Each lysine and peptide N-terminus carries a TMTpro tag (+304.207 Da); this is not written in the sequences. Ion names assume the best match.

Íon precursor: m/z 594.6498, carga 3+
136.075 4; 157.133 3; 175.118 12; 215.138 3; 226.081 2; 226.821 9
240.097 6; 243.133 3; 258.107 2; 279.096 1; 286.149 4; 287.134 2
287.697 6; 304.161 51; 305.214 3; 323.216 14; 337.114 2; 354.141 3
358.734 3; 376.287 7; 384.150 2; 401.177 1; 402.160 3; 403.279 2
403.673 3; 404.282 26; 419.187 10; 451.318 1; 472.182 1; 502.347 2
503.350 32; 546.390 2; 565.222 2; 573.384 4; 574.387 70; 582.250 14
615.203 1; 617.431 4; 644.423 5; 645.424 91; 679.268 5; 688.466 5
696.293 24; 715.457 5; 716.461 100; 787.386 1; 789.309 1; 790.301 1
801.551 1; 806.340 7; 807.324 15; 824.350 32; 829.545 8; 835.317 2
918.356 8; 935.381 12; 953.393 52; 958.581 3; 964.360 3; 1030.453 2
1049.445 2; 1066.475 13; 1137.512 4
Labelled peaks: 175.118 is y1 +R, 304.161 is y2 +E, 419.187 is y3 +D, 582.250 is y4 +Y, 696.293 is y5 +N, 824.350 is y6 +Q, 953.393 is y7 +E, 1066.475 is y8 +I, 1137.512 is y9 +A, 404.282 is b1 +V, 503.350 is b2 +V, 574.387 is b3 +A, 645.424 is b4 +A, 716.461 is b5 +A, 829.545 is b6 +I, 958.581 is b7 +E, 286.149 is y2-H2O, 287.134 is y2-NH3, 401.177 is y3-H2O, 402.160 is y3-NH3, 565.222 is y4-NH3, 679.268 is y5-NH3, 806.340 is y6-H2O, 807.324 is y6-NH3, 403.673 is y6-H2O 2+, 935.381 is y7-H2O, 1049.445 is y8-NH3, 376.287 is a1, 546.390 is a3, 617.431 is a4, 688.466 is a5, 801.551 is a6, 215.138 is internal-IE-CO, 240.097 is internal-EQ-H2O, 243.133 is internal-IE, 258.107 is internal-EQ, 279.096 is internal-YD, 136.075 is imm. Y, 305.214 is intact tag
Candidates:
1. VVAAAIEQNYDER, 0.99
Modifications: only the fixed ones
Elemental formula: C71[13C]7H125N19[15N]2O26
Theoretical neutral mass: 1780.9280 Da
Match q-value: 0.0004
Measured neutral mass: 1780.928 Da
Order taken from the database: none

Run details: Protein cleavage by trypsin. The spectra were recorded on Orbitrap Fusion Lumos.